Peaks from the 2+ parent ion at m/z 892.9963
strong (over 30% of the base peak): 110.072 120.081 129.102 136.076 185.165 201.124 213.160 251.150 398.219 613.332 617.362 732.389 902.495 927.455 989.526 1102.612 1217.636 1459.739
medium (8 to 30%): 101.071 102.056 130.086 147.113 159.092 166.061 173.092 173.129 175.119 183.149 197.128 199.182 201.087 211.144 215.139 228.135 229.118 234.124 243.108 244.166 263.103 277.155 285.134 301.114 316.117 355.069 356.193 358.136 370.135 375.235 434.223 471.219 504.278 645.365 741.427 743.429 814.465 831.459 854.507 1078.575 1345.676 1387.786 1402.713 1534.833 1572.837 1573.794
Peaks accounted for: 175.119 (y1), 375.235 (y3), 504.278 (y4), 617.362 (y5), 732.389 (y6), 831.459 (y7), 902.495 (y8), 989.526 (y9), 1102.612 (y10), 1217.636 (y11), 1402.713 (y13), 1459.739 (y14), 1572.837 (y15), 213.160 (b2), 185.165 (a2), 228.135 (int IGG), 243.108 (int GGQ), 301.114 (int GQD), 356.193 (int IGGQ), 358.136 (int GGQD), 101.071 (immonium Q), 102.056 (immonium E)
Match: VLIGGQDISAVDLESLR (highly likely, 90%)
Mods: none; Chemical formula: C77H133N21O27; Share of listed intensity explained: 44%; Residues whose order the peaks leave open: V1-L2, G5-Q6, S15-L16

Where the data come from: Organism: Drosophila melanogaster. Proteolysis: trypsin. Data were collected with HCD fragmentation on Q Exactive.